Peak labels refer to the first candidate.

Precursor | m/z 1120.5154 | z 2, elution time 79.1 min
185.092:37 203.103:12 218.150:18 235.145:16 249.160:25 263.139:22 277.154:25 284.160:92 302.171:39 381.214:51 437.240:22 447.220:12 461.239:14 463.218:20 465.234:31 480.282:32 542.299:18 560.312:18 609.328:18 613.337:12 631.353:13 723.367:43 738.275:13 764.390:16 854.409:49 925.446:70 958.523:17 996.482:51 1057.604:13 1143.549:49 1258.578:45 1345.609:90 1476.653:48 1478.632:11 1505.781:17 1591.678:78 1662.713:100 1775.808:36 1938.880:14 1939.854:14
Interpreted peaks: y2 +AK = 218.150; y3 +Y = 381.214; y4 +V = 480.282; y5 +E = 609.328; y6 +N = 723.367; y7 +M = 854.409; y8 +A = 925.446; y9 +A = 996.482; y10 +F = 1143.549; y11 +D = 1258.578; y12 +S = 1345.609; y13 +M = 1476.653; y14 +D = 1591.678; y15 +A = 1662.713; y16 +L = 1775.808; b2 +TT = 203.103; b3 +V = 302.171; b4 +Y = 465.234; b7 +LAD = 764.390; b2-H2O = 185.092; b3-H2O = 284.160; b4-H2O = 447.220; b5-H2O = 560.312; a4 = 437.240; internal VY-CO = 235.145; internal YL-CO = 249.160; internal VY = 263.139; internal YL = 277.154; internal YLAD = 463.218
Candidates:
1. TTVYLADMSDFAAMNEVYAK	99%
Modified residues: none; Monoisotopic mass: 2239.0177 Da; Precursor mass error: -0.7 ppm; Explained intensity: 88%; Bonds covered: 17 of 19; Protein match: Putative endoribonuclease L-PSP (PBR_2796, D8DZH2); Position in protein: 74-93; Residues the ladder does not order: A19-K20

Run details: The sample comes from Segatella baroniae B14. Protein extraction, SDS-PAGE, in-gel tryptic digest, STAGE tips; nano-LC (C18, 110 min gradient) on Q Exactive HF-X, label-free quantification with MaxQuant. Sample conditions: strain: B14; material: cells; medium: M2-B. The protease here was trypsin. Method used for fragmentation: HCD.